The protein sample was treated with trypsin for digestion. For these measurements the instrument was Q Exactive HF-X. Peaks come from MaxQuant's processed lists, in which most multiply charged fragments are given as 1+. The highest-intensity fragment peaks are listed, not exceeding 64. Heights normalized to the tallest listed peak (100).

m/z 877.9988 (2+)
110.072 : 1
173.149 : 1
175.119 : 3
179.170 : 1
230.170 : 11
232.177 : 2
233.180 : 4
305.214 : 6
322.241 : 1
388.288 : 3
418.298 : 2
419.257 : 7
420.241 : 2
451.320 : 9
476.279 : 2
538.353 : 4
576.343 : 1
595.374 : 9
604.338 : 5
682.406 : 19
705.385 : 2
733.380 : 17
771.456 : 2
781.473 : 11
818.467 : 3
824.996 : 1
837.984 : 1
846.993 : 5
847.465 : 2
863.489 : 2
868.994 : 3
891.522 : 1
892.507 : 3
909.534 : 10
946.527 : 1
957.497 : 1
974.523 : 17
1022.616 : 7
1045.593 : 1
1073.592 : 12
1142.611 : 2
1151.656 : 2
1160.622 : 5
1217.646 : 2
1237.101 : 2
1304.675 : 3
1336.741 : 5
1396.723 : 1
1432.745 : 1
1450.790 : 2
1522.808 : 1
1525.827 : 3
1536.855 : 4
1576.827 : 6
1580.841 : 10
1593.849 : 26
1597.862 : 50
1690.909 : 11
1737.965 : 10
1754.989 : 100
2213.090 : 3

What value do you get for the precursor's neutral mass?
M = (m/z − 1.00728) × 2 = 1753.983 Da.

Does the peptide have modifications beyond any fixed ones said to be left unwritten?
Yes, it is modified: a TMTpro tag on the N-terminus and a TMTpro tag on K11.

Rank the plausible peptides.
[+304.2071]-NGQEIQVSGSK[+304.2071]
Probability: 0.99

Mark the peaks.
cleaved tag = 305.21; b1 = 419.26; y1 = 451.32; b2 = 476.28; y2 = 538.35; y3 = 595.37; b3 = 604.34; y4 = 682.41; a4 = 705.39; b4 = 733.38; y5 = 781.47; prec-H2O^2 = 868.99; y6-H2O = 891.52; y6-NH3 = 892.51; y6 = 909.53; a6 = 946.53; b6-NH3 = 957.50; b6 = 974.52; y7 = 1022.62; a7 = 1045.59; b7 = 1073.59; b8-H2O = 1142.61; y8 = 1151.66; b8 = 1160.62; b9 = 1217.65; b10 = 1304.68; y10 = 1336.74; prec = 1754.99

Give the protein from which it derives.
Myosin-binding protein C, cardiac-type-like (LOC103067958, A0A9F2R9T7), residues 407 to 417.

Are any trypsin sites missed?
No missed sites.

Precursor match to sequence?
The calculated m/z is 877.9983, so the error is +0.6 ppm.

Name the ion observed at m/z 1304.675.
Assignment for m/z 1304.675: b10, i.e. the first 10 residues (NGQEIQVSGS), charge 1+.